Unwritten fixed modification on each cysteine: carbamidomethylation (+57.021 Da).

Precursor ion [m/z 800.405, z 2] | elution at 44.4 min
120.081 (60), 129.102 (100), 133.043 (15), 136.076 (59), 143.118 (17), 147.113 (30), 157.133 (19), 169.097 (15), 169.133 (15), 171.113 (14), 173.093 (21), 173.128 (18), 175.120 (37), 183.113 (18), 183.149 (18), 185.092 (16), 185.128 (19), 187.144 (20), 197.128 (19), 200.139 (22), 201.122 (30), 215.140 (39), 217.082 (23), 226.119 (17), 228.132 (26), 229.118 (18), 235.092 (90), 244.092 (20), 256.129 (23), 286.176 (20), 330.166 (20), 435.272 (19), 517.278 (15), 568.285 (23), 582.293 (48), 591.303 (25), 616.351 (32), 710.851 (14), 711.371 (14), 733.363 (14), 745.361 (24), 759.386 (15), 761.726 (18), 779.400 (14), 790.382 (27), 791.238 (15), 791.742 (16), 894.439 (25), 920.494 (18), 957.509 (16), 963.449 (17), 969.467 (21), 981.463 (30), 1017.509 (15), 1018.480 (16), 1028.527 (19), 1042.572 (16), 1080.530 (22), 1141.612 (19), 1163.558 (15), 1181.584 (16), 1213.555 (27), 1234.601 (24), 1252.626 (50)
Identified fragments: 235.09 -> y2 +TD | 200.14 -> b2 +AK | 517.28 -> b5 +VM(+15.99)A | 616.35 -> b6 +V | 779.40 -> b7 +Y | 894.44 -> b8 +D | 981.46 -> b9 +S | 1080.53 -> b10 +V | 1181.58 -> b11 +T | 591.30 -> b11(2+) | 1252.63 -> b12 +A | 217.08 -> y2-18 | 330.17 -> y3-18 | 183.11 -> b2-17 | 963.45 -> b9-18 | 1163.56 -> b11-18 | 582.29 -> b11-18(2+) | 1234.60 -> b12-18 | 286.18 -> TAI internal | 136.08 -> Y immonium
Likeliest peptide: AKVM(+15.99)AVYDSVTAITD - firm, 99%
Chemical formula: C69H114N16O25S
Matched intensity: 37%
Neutral mass: 1598.795 Da
Order taken from the database: A1-K2, V3-A5, T14-D15

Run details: The peptides result from digestion with trypsin. Fragmentation method: HCD.